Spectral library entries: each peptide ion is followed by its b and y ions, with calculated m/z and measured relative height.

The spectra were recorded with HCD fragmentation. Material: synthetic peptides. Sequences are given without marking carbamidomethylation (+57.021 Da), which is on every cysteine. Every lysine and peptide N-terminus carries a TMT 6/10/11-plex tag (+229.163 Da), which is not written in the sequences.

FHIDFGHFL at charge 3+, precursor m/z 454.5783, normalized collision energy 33
132.102 4.0 [y1]
257.652 28.0 [b2 2+]
279.170 20.0 [y2]
314.194 4.0 [b3 2+]
371.708 48.0 [b4 2+]
377.239 49.0 [b1]
416.229 9.0 [y3]
445.242 7.0 [b5 2+]
473.251 7.0 [y4]
473.753 46.0 [b6 2+]
514.298 100.0 [b2]
542.282 22.0 [b7 2+]
620.319 6.0 [y5]
627.382 6.0 [b3]
735.346 12.0 [y6]
742.409 17.0 [b4]
848.430 2.0 [y7]
889.477 8.0 [b5]
946.498 35.0 [b6]

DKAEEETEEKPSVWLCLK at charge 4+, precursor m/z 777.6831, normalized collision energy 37
325.199 4.0 [y3 2+]
345.197 20.0 [b1]
351.731 9.0 [b2 2+]
376.276 67.0 [y1]
381.741 2.0 [y4 2+]
387.250 7.0 [b3 2+]
451.771 29.0 [b4 2+]
489.360 43.0 [y2]
516.292 24.0 [b5 2+]
580.814 29.0 [b6 2+]
616.357 7.0 [y8 2+]
626.342 48.0 [b10 3+]
631.337 14.0 [b7 2+]
649.390 100.0 [y3]
658.693 5.0 [b11 3+]
687.703 48.0 [b12 3+]
695.859 23.0 [b8 2+]
702.455 3.0 [b2]
720.726 67.0 [b13 3+]
760.380 25.0 [b9 2+]
762.474 60.0 [y4]
782.753 45.0 [b14 3+]
794.986 18.0 [y9 2+]
820.447 25.0 [b15 3+]
859.507 12.0 [y10 2+]
873.791 8.0 [b16 3+]
902.535 5.0 [b4]
911.486 2.0 [b17 3+]
921.845 13.0 [y17 3+]
924.029 8.0 [y11 2+]
939.009 30.0 [b10 2+]
948.554 48.0 [y5]
974.553 13.0 [y12 2+]
987.535 4.0 [b11 2+]
1031.051 13.0 [b12 2+]
1039.074 9.0 [y13 2+]
1047.622 8.0 [y6]
1080.586 22.0 [b13 2+]
1103.595 9.0 [y14 2+]
1134.654 7.0 [y7]
1160.620 7.0 [b6]
1168.116 3.0 [y15 2+]
1173.625 10.0 [b14 2+]
1203.635 3.0 [y16 2+]
1230.167 7.0 [b15 2+]
1231.707 39.0 [y8]
1261.668 2.0 [b7]
1310.183 3.0 [b16 2+]
1366.725 2.0 [b17 2+]
1390.710 5.0 [b8]
1519.753 7.0 [b9]

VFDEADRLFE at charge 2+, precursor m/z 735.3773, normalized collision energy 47
148.060 9.0 [y1]
295.129 17.0 [y2]
329.239 50.0 [b1]
476.307 22.0 [b2]
531.775 4.0 [b7 2+]
564.314 45.0 [y4]
591.334 100.0 [b3]
679.341 5.0 [y5]
720.377 57.0 [b4]
750.378 26.0 [y6]
791.414 14.0 [b5]
879.421 30.0 [y7]
906.441 33.0 [b6]
994.448 6.0 [y8]
1141.516 7.0 [y9]

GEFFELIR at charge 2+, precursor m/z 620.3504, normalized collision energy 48
175.119 100.0 [y1]
287.192 18.0 [b1]
288.203 9.0 [y2]
401.287 29.0 [y3]
416.234 63.0 [b2]
563.303 72.0 [b3]
677.398 10.0 [y5]
710.371 66.0 [b4]
824.466 13.0 [y6]
839.414 71.0 [b5]
952.498 9.0 [b6]
1065.582 10.0 [b7]

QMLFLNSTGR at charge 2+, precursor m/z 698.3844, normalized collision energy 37
175.119 68.0 [y1]
232.140 12.0 [y2]
333.188 9.0 [y3]
358.229 85.0 [b1]
420.220 15.0 [y4]
489.269 68.0 [b2]
534.263 15.0 [y5]
602.353 80.0 [b3]
647.347 20.0 [y6]
749.422 100.0 [b4]
794.416 37.0 [y7]
862.506 40.0 [b5]
907.500 39.0 [y8]
976.549 29.0 [b6]
1038.540 71.0 [y9]
1063.581 6.0 [b7]

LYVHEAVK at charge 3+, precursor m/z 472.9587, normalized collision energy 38
343.254 23.0 [b1]
371.726 33.0 [b4 2+]
376.276 56.0 [y1]
406.745 6.0 [y5 2+]
436.247 23.0 [b5 2+]
471.766 8.0 [b6 2+]
475.344 40.0 [y2]
506.318 74.0 [b2]
546.381 52.0 [y3]
605.386 100.0 [b3]
675.424 32.0 [y4]
742.445 4.0 [b4]
812.483 2.0 [y5]

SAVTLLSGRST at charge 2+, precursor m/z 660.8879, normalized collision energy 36
120.066 6.0 [y1]
207.098 15.0 [y2]
317.202 51.0 [b1]
363.199 6.0 [y3]
388.239 64.0 [b2]
420.220 10.0 [y4]
487.308 54.0 [b3]
507.252 18.0 [y5]
557.843 82.0 [b9 2+]
588.355 81.0 [b4]
601.359 30.0 [b10 2+]
620.336 17.0 [y6]
701.440 100.0 [b5]
733.420 21.0 [y7]
814.524 53.0 [b6]
834.468 49.0 [y8]
901.556 16.0 [b7]
933.536 24.0 [y9]
958.577 10.0 [b8]
1004.573 34.0 [y10]

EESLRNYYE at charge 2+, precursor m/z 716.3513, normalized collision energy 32
311.124 34.9 [y2]
359.213 41.3 [b1]
422.740 46.0 [b5 2+]
479.761 41.3 [b6 2+]
488.255 55.6 [b2]
561.293 58.7 [b7 2+]
575.287 50.8 [b3]
642.825 100.0 [b8 2+]
688.371 74.6 [b4]
744.331 14.3 [y5]
857.415 12.7 [y6]
944.447 57.1 [y7]
958.516 11.1 [b6]
1073.490 58.7 [y8]

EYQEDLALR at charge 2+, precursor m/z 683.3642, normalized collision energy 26
175.119 26.0 [y1]
288.203 1.0 [y2]
359.213 15.0 [b1]
472.324 100.0 [y4]
522.276 4.0 [b2]
587.351 13.0 [y5]
650.335 2.0 [b3]
716.394 2.0 [y6]
779.377 14.0 [b4]
844.452 5.0 [y7]
894.404 85.0 [b5]
1007.488 21.0 [b6]
1078.525 17.0 [b7]
1191.609 16.0 [b8]

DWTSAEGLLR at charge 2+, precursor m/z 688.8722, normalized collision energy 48
175.119 100.0 [y1]
288.203 11.0 [y2]
345.197 98.0 [b1]
401.287 3.0 [y3]
458.309 43.0 [y4]
531.276 24.0 [b2]
587.351 3.0 [y5]
632.324 21.0 [b3]
658.388 5.0 [y6]
719.356 34.0 [b4]
745.420 9.0 [y7]
790.393 23.0 [b5]
846.468 7.0 [y8]
919.436 14.0 [b6]
976.457 18.0 [b7]
1032.547 18.0 [y9]

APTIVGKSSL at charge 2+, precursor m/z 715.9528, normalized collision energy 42
301.207 100.0 [b1]
398.260 7.0 [b2]
499.308 27.0 [b3]
563.373 4.0 [b7 2+]
565.853 2.0 [y9 2+]
606.889 5.0 [b8 2+]
612.392 33.0 [b4]
650.405 2.0 [b9 2+]
663.424 13.0 [y4]
711.460 17.0 [b5]
720.445 52.0 [y5]
768.482 6.0 [b6]
819.514 34.0 [y6]
932.598 11.0 [y7]
1033.646 6.0 [y8]
1130.698 32.0 [y9]